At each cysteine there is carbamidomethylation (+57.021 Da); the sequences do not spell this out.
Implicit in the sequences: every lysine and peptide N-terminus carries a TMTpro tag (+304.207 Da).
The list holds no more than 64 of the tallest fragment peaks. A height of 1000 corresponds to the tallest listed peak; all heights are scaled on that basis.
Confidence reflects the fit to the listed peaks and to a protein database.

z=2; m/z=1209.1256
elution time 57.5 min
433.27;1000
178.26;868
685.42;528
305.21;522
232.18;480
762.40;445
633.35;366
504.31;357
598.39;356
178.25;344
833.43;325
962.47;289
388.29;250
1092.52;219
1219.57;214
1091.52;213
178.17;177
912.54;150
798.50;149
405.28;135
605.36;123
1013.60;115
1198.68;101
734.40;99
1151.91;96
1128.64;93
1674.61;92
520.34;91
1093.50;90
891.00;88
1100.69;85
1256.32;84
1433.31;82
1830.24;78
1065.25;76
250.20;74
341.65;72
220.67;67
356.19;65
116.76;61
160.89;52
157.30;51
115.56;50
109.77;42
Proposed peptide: QAEEAEEQANTNLSKF - near certain
Mods: only the fixed ones
Calculated monoisotopic mass: 2416.2367 Da
Precursor mass error: -0.0 ppm
Matched intensity: 62%
Backbone bonds with an ion: 13 of 15
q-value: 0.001
Neutral mass: 2416.237 Da
Ion assignments:
598.39,y2
685.42,y3
798.50,y4
912.54,y5
1013.60,y6
1198.68,y8
433.27,b1
504.31,b2
633.35,b3
762.40,b4
833.43,b5
962.47,b6
1091.52,b7
1219.57,b8
405.28,a1
605.36,a3
734.40,a4
520.34,int. SK
305.21,intact tag
1092.52,b7 isotope

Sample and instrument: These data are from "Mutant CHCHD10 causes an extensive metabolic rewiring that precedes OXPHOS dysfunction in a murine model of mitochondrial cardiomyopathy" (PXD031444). Species of origin: Mus musculus. Proteins were cut into peptides with trypsin. Acquisition details: instrument Orbitrap Fusion Lumos, fragmentation HCD.